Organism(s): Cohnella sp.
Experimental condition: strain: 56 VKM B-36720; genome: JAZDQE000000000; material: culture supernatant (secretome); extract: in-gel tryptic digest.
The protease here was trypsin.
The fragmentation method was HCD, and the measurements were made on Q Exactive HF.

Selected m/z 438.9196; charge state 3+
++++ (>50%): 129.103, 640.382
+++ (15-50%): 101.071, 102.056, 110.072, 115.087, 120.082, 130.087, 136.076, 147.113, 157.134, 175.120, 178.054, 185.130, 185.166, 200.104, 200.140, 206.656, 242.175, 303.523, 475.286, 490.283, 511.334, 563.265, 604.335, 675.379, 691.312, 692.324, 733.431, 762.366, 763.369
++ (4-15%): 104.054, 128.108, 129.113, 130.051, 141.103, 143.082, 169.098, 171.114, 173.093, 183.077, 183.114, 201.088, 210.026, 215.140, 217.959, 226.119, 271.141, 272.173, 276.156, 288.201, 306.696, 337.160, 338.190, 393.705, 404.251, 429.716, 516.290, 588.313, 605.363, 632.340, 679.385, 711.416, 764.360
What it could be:
1. LRGLAEAEAKEK [0.99]
Chemical formula: C56H99N17O19 | Share of listed intensity explained: 36% | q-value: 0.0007 | Measured neutral mass: 1313.737 Da
Peaks accounted for:
147.113 → y1
276.156 → y2
404.251 → y3
475.286 → y4
604.335 → y5
675.379 → y6
338.190 → y6++
511.334 → b5
640.382 → b6
711.416 → b7
129.103 → y1-H2O
130.087 → y1-NH3
393.705 → y7-H2O++
429.716 → y8-NH3++
102.056 → imm(E)
129.113 → imm(R)